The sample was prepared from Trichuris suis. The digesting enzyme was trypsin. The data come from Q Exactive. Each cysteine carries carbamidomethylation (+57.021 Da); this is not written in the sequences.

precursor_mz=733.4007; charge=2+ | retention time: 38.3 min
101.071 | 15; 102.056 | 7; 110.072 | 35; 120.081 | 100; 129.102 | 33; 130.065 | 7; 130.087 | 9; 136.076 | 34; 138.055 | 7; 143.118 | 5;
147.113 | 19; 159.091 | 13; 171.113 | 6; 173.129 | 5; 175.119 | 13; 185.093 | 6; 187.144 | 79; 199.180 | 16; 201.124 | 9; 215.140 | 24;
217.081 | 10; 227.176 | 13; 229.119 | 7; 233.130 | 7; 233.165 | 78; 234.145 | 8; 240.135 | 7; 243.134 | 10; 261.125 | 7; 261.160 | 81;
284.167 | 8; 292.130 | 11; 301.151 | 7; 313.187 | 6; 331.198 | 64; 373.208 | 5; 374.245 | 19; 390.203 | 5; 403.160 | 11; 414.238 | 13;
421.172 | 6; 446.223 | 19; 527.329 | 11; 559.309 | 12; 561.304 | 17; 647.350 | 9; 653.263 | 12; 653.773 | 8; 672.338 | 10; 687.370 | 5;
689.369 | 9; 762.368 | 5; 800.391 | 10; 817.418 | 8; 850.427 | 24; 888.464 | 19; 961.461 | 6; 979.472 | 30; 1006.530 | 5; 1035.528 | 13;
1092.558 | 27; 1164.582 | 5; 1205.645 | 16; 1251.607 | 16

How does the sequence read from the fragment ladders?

Precursor m/z 733.4007, charge 2+, neutral mass 1464.787 Da.

Beginning at water plus a proton (19.018), read the y ions from the C-terminus:
y1 147.113: +128.095 = K
y2 234.145: +87.032 = S
y3 331.198: +97.053 = P
y4 446.223: +115.025 = D
y5 559.309: +113.086 = L/I
y6 687.370: +128.061 = Q
y7 850.427: +163.057 = Y
y8 979.472: +129.045 = E
y9 1092.558: +113.086 = L/I
y10 1205.645: +113.087 = L/I
Remaining mass between the last y ion and MH+: 260.15 = a gap that may be F + L/I (this step gives no order)

For the b series, read from the N-terminus and start from a proton (1.007):
b2 261.160: +260.153 = a gap that may be F + L/I (this step gives no order)
b3 374.245: +113.085 = L/I

The steps fix [260.153 Da]LLEYQLDPSK, where a mass stands for residues that they leave open. Any L could be I.

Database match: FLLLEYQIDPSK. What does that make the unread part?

260.153: FL, 260.152 by calculation
Peptide mass: 1464.786 Da (calculated).

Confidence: near certain
Marked peaks: imm Q (101.071), imm E (102.056), imm F (120.081), y1-H2O (129.102), y1-NH3 (130.087), imm Y (136.076), y1 (147.113), int. PS (185.093), int. LL-CO (199.180), int. ID-CO (201.124), int. LE-CO (215.140), int. LL (227.176), int. ID (229.119), a2 (233.165), y2 (234.145), int. LE (243.134), b2 (261.160), int. YQ (292.130), y3-H2O (313.187), y3 (331.198), b3 (374.245), int. EYQ-H2O (403.160), int. EYQ (421.172), y4 (446.223), y5 (559.309), y6 (687.370), y7 (850.427), y8-H2O (961.461), y8 (979.472), y9 (1092.558), y10 (1205.645)